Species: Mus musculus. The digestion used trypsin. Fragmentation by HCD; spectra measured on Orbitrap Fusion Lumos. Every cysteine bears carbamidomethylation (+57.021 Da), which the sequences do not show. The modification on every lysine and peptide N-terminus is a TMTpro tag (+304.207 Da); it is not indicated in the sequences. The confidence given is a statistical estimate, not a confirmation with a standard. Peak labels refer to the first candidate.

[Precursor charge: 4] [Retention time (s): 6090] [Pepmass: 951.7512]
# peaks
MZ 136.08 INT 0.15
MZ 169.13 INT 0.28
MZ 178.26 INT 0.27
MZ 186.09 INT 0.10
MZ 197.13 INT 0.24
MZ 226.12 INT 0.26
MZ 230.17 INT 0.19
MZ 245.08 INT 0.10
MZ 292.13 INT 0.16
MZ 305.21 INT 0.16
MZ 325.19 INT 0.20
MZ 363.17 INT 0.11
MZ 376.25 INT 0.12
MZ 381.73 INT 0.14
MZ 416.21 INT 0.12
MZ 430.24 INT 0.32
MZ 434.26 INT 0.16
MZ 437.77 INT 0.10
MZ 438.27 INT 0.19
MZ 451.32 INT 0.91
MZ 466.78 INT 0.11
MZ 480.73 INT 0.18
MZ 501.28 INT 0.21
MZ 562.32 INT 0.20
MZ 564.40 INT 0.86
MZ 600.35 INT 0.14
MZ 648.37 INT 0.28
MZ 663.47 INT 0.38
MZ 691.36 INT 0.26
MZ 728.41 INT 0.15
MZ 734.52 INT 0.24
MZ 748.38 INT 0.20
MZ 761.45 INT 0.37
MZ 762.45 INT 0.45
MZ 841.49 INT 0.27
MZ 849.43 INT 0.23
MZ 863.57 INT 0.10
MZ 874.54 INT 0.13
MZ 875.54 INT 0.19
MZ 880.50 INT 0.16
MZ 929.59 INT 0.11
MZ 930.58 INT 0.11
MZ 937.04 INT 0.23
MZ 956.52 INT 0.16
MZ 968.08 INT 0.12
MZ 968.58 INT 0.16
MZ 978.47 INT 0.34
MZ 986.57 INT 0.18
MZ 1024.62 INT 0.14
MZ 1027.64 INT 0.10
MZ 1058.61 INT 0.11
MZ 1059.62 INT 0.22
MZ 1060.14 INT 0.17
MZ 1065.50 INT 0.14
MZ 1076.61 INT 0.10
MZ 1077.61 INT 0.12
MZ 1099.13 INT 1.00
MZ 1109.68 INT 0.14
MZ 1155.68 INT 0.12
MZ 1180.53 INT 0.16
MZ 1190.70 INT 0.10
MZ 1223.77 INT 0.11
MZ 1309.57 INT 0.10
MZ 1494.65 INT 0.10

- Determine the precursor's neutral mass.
  3802.976 Da; that is (m/z − 1.00728) times 4.

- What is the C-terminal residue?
  Arginine, R.

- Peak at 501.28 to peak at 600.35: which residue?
  Between the peaks lies a gap of 99.07, matching valine (V), for which the residue mass is 99.07.

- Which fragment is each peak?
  {"APG internal": 226.12, "whole tag": 305.21, "PQV internal": 325.19, "y4": 430.24, "b1": 434.26, "LPQV internal": 438.27, "y5": 501.28, "b2": 562.32, "y6": 600.35, "b3": 691.36, "y7": 728.41, "b4": 748.38, "y8": 841.49, "b5": 849.43, "y13(2+)": 880.50, "y14(2+)": 937.04, "y9": 956.52, "b6": 978.47, "y15(2+)": 986.57, "b7": 1065.50, "y17(2+)": 1099.13, "y18(2+)": 1155.68, "b8": 1180.53, "b9": 1309.57, "b11": 1494.65}

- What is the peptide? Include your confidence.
  EQEGTESDEGQLPQVLEELKDLQVAPGTR
Confidence in the match: near certain

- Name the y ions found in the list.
  y4, y5, y6, y7, y8, y9, y13, y14, y15, y17 and y18.

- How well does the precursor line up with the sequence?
  Calculation gives m/z 951.7503, hence an error of +0.9 ppm.